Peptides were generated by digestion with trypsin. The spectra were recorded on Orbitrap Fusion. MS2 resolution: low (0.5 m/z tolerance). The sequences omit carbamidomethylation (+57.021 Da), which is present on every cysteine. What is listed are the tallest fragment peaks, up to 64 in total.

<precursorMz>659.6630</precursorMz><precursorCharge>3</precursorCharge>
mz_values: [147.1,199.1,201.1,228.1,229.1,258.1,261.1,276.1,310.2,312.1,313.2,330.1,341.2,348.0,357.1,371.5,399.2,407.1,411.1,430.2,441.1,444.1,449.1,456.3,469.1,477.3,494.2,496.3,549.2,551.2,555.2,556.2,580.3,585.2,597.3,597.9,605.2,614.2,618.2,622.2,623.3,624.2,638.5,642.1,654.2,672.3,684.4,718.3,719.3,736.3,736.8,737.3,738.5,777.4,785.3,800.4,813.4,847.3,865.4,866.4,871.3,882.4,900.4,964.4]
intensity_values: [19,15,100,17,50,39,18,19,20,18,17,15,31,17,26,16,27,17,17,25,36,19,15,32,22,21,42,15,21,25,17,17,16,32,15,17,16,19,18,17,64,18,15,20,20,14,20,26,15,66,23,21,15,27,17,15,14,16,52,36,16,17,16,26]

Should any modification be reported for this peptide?
Modifications to report: none.

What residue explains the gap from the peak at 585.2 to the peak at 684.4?
Gap 99.2: valine (V), residue mass 99.1.

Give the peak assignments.
| m/z | ion |
|---|---|
| 147.1 | y_1 |
| 201.1 | a_2 |
| 229.1 | b_2 |
| 258.1 | y_2-H2O |
| 276.1 | y_2 |
| 310.2 | b_3-H2O |
| 407.1 | y_3 |
| 456.3 | b_4 |
| 494.2 | y_4 |
| 585.2 | b_5 |
| 605.2 | y_5-H2O |
| 623.3 | y_5 |
| 624.2 | y_5 iso1 |
| 684.4 | b_6 |
| 736.3 | y_6 |
| 813.4 | b_7 |
| 847.3 | y_7-H2O |
| 865.4 | y_7 |
| 866.4 | y_7 iso1 |
| 882.4 | b_8-H2O |
| 900.4 | b_8 |
| 964.4 | y_8 |

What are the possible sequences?
DIVQEVESLVEIESMEK
Confidence: very strong
Could also be: none

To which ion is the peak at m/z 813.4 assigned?
m/z 813.4 corresponds to b_7, i.e. the first 7 residues (DIVQEVE), charge 1+.

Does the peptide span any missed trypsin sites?
The peptide contains none.

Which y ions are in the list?
y1, y2, y3, y4, y5, y6, y7 and y8.

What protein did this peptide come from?
Nephrocystin 3-like N-terminal domain-containing protein (Tery_3205, Q10ZJ9), residues 576 to 592.